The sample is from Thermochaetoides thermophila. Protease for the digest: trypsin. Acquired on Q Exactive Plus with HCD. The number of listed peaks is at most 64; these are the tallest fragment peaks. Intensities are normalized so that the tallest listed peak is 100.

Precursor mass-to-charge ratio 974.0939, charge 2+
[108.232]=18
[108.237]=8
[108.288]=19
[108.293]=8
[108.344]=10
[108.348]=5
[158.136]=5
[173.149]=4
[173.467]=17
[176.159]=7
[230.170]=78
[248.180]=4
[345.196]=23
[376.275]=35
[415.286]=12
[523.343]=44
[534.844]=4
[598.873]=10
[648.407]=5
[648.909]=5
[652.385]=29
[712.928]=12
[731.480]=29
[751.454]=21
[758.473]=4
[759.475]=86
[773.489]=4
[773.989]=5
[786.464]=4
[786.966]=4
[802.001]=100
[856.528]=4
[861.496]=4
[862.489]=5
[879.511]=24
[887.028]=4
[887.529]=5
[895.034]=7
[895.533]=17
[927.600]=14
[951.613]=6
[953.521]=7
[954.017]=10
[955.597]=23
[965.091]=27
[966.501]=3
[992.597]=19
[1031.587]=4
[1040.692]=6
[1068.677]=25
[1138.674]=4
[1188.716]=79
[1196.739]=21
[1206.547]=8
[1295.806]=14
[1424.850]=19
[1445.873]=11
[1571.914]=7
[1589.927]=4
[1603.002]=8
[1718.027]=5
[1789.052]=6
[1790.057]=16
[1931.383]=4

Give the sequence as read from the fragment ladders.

The precursor has m/z 974.0939 and charge 2+, which gives a neutral mass of 1946.173 Da.

The y series is read from the C-terminus and starts from water plus a proton (19.018):
y1 376.275: +357.257 = K(+229.16)
y2 523.343: +147.068 = F
y3 652.385: +129.042 = E
y4 751.454: +99.069 = V
y5 879.511: +128.057 = Q
y6 992.597: +113.086 = L/I
y8 1188.716: +196.119 = perhaps P + V (order unknown)
y10 1603.002: +414.286 = perhaps G + K(+229.16) (order unknown)
Between the last y ion and the whole peptide (MH+): 344.18 = perhaps D, after taking off the terminal +229.16

b ladder, read from the N-terminal end, beginning with a proton (1.007):
b1 345.196: +344.189 = perhaps D, after taking off the terminal +229.16
b3 759.475: +414.279 = perhaps G + K(+229.16) (order unknown)
b4 856.528: +97.053 = P
b5 955.597: +99.069 = V
b6 1068.677: +113.080 = L/I
b7 1196.739: +128.062 = Q
b8 1295.806: +99.067 = V
b9 1424.850: +129.044 = E
b10 1571.914: +147.064 = F
Gap from the last b ion to MH+ - H2O: 357.26 = K(+229.16)

Result: (344.189 Da)(414.279 Da)PVLQVEFK(tmt), incomplete where a mass is shown. Any L could be I.

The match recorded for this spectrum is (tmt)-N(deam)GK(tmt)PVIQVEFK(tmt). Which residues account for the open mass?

344.189: (tmt)-N(deam), 344.190 by calculation
414.279: GK(tmt), 414.279 by calculation
Calculated mass 1946.181 Da; observed 1946.173 Da.

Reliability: almost certain
Annotated peaks: 802.001 y10++ | 759.475 b3 | 1188.716 y8 | 230.170 tag ion | 523.343 y2 | 376.275 y1 | 652.385 y3 | 731.480 a3 | 965.091 p-H2O++ | 1068.677 b6 | 879.511 y5 | 345.196 b1 | 955.597 b5 | 751.454 y4 | 1196.739 b7 | 992.597 y6 | 1424.850 b9 | 1295.806 b8 | 927.600 a5 | 415.286 internal GK(tmt) | 712.928 b9++ | 598.873 b7++ | 1603.002 y10 | 1571.914 b10 | 1040.692 a6 | 862.489 y5-NH3 | 648.909 b8++ isotope | 773.989 y9++ isotope | 648.407 b8++ | 773.489 y9++ | 861.496 y5-H2O | 786.966 b10++ isotope | 856.528 b4 | 786.464 b10++ | 534.844 b6++